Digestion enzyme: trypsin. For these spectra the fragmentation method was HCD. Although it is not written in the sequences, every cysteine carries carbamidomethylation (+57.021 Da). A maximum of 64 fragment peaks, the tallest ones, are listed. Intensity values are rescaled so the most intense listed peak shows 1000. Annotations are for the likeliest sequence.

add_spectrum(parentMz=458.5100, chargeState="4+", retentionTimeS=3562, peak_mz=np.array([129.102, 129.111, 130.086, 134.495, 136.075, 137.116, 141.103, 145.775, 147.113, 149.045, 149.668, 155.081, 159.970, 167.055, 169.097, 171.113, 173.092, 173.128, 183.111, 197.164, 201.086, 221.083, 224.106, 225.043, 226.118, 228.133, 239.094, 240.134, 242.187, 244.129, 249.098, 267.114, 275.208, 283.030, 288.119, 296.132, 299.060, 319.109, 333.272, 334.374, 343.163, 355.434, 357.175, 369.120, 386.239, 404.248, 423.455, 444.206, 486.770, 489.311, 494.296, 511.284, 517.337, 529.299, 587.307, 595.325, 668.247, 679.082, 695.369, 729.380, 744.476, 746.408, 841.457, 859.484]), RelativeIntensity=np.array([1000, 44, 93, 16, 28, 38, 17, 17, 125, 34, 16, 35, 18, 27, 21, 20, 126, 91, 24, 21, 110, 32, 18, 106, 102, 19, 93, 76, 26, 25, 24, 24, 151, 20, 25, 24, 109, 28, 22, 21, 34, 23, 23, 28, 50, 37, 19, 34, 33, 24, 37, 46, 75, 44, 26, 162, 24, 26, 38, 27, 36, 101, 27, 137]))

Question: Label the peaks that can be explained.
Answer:
m/z 147.113: y1 +K
m/z 275.208: y2 +K
m/z 404.248: y3 +E
m/z 517.337: y4 +L
m/z 746.408: y6 +ND
m/z 859.484: y7 +L
m/z 494.296: y8 2+ +K
m/z 595.325: y10 2+ +SD
m/z 242.187: b2 +LK
m/z 529.299: b5 +AES
m/z 486.770: b9 2+
m/z 129.102: y1-H2O
m/z 130.086: y1-NH3
m/z 386.239: y3-H2O
m/z 729.380: y6-NH3
m/z 511.284: b5-H2O
m/z 288.119: int AES
m/z 343.163: int LND

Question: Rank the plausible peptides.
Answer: {"LKAESLSDKLNDLEKK": 0.99}